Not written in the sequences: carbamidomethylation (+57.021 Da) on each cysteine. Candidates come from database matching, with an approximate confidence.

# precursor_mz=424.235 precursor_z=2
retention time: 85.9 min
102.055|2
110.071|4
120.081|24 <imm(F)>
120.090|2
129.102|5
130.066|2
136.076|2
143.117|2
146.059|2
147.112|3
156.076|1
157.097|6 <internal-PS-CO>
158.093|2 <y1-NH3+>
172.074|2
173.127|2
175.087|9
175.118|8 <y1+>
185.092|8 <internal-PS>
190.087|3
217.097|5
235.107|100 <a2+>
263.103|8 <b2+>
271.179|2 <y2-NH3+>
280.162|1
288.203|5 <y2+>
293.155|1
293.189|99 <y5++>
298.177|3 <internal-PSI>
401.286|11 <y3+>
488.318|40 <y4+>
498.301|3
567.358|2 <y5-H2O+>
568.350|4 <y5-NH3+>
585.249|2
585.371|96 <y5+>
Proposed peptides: {"DFPSILR": "99%"}
Modifications: none
Formula: C39H62N10O11
Intensity explained: 88%
Cleavages seen: 5 of 6
Protein match: Myeloid differentiation primary response protein MyD88 (Myd88, G3HQV3)
Location: 263-269
Organism: Cricetulus griseus
Measured neutral mass: 846.455 Da
Order not fixed by the main ion series: D1-F2

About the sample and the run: Source organism: Cricetulus griseus. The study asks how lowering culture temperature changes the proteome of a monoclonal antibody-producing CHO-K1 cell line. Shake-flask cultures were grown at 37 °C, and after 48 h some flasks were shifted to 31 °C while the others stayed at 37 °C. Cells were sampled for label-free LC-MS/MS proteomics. The enzyme used for digestion was trypsin. Acquired on Orbitrap Eclipse with HCD.